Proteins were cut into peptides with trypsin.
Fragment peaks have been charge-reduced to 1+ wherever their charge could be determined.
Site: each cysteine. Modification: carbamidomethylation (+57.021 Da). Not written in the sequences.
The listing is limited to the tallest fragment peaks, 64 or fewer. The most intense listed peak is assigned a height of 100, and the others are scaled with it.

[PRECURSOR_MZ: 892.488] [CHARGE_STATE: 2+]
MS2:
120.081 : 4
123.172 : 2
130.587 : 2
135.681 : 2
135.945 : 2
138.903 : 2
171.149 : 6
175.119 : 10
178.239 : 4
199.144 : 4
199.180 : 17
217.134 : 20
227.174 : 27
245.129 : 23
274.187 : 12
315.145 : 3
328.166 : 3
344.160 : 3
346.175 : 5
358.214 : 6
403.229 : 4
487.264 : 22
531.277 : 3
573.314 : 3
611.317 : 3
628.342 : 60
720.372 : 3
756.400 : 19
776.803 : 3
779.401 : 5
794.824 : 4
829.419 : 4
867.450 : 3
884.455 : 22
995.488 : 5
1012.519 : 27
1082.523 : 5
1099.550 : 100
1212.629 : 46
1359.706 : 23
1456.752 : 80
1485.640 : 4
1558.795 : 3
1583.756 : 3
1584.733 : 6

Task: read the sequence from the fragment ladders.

At charge 2+, a precursor m/z of 892.488 gives a neutral mass of 1782.961 Da.

The y-ion series, read from the C-terminus, with a start of 19.018 (water plus a proton):
y1 175.119: +156.101 = R
y2 274.187: +99.068 = V
y3 403.229: +129.042 = E
y5 628.342: +225.113 = a gap that may be P + Q (this step gives no order)
y6 756.400: +128.058 = Q
y7 884.455: +128.055 = Q
y8 1012.519: +128.064 = Q
y9 1099.550: +87.031 = S
y10 1212.629: +113.079 = L/I
y11 1359.706: +147.077 = F
y12 1456.752: +97.046 = P
What is left from the last y ion to MH+: 327.22 = residues left unassigned

These singly charged ions give only part of the sequence: {327.22}PFLSQQQ{225.113}EVR. L stands for leucine or isoleucine, which have the same mass.

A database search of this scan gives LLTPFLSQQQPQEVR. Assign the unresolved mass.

LLT accounts for the 327.22 gap (calc. 327.216).
PQ accounts for the 225.113 gap (calc. 225.111).
Peptide mass: 1782.963 Da (calculated).

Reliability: high, 99%
Fragment ions:
* 120.081 = imm(F)
* 175.119 = y1
* 199.180 = a2
* 217.134 = int PF-CO
* 227.174 = b2
* 245.129 = int PF
* 274.187 = y2
* 328.166 = int TPF-H2O
* 346.175 = int TPF
* 358.214 = int PFL
* 403.229 = y3
* 611.317 = y5-NH3
* 628.342 = y5
* 720.372 = y12-NH3^2
* 756.400 = y6
* 779.401 = y13^2
* 884.455 = y7
* 995.488 = y8-NH3
* 1012.519 = y8
* 1082.523 = y9-NH3
* 1099.550 = y9
* 1212.629 = y10
* 1359.706 = y11
* 1456.752 = y12